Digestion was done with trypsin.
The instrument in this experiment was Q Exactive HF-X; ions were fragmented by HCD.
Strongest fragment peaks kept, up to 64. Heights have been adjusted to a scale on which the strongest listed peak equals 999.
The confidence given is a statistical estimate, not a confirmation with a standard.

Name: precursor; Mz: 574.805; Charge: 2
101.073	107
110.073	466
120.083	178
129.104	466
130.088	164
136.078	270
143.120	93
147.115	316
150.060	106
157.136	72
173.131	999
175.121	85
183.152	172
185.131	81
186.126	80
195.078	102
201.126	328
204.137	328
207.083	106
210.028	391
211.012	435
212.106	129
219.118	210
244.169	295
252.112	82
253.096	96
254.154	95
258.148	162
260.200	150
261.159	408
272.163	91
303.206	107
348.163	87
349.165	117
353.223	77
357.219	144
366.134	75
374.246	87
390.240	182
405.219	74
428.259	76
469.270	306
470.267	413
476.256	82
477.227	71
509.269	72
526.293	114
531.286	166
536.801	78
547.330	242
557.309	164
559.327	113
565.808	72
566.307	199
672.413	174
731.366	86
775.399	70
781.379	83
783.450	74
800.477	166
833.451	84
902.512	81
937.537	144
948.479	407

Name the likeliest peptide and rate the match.
TVDSYIPEPK
Confidence: almost certain

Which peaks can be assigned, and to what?
129.104  y1-H2O
130.088  y1-NH3
136.078  Y immonium
147.115  y1
173.131  a2
201.126  b2
244.169  y2
366.134  int(DSY)
470.267  y4
833.451  y7
948.479  y8